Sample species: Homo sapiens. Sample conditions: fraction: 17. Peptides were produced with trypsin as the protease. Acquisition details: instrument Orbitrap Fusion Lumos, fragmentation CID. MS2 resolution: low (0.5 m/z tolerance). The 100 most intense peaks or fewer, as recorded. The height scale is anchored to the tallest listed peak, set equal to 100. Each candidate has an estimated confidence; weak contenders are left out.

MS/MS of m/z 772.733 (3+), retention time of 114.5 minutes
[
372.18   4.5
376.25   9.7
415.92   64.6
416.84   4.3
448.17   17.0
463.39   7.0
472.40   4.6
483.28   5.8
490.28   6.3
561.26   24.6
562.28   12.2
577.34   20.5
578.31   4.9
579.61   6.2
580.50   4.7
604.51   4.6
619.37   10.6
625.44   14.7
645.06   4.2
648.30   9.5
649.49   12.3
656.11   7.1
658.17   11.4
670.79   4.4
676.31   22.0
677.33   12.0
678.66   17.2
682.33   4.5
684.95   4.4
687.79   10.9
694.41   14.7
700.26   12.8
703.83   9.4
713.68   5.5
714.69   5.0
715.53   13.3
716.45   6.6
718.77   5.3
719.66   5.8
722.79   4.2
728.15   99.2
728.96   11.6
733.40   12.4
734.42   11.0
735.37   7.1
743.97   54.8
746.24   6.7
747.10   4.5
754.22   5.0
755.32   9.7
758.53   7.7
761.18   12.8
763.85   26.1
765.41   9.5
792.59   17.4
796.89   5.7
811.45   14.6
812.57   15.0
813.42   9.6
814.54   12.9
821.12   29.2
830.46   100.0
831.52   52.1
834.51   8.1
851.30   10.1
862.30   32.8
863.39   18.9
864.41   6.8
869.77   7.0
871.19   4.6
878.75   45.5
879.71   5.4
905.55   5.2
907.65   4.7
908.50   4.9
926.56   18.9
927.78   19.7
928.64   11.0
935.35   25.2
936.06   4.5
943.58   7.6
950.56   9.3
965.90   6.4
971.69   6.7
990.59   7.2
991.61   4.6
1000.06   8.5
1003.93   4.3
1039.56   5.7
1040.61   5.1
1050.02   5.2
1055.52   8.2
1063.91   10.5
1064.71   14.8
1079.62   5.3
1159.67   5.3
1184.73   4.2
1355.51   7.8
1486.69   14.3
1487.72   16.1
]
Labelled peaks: [(376.25, "y_1 +K(tmt)"), (463.39, "y_2 +S"), (577.34, "y_3 +N"), (733.40, "y_5 +GV"), (830.46, "y_6 +P"), (415.92, "y_6²⁺"), (943.58, "y_7 +I"), (472.40, "y_7²⁺"), (728.15, "y_12²⁺"), (878.75, "y_15²⁺ +DGE"), (935.35, "y_16²⁺ +L"), (448.17, "b_3 +(ac)-M(ox)EE"), (561.26, "b_4 +L"), (862.30, "b_7 +DGE"), (687.79, "b_12²⁺"), (1486.69, "b_13 +I"), (743.97, "b_13²⁺"), (927.78, "b_17²⁺"), (990.59, "y_17-H2O²⁺"), (658.17, "b_5-H2O"), (648.30, "a_5"), (676.31, "y_4 or b_5"), (792.59, "y_13²⁺ or b_14²⁺"), (821.12, "y_14²⁺ or b_15²⁺"), (562.28, "b_4 M+1"), (578.31, "y_3 M+1"), (831.52, "y_6 M+1"), (863.39, "b_7 M+1"), (1487.72, "b_13 M+1")]
Candidate sequences:
  (ac)-M(ox)EELDGEPTVTLIPGVNSK(tmt) [99%]
Chemical formula: C97[13C]4H167N22[15N]O36S; Explained intensity: 57%; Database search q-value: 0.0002; From protein: Nuclear pore complex protein Nup85 (NUP85, Q9BW27); Species: Homo sapiens; Observed mass: 2315.177 Da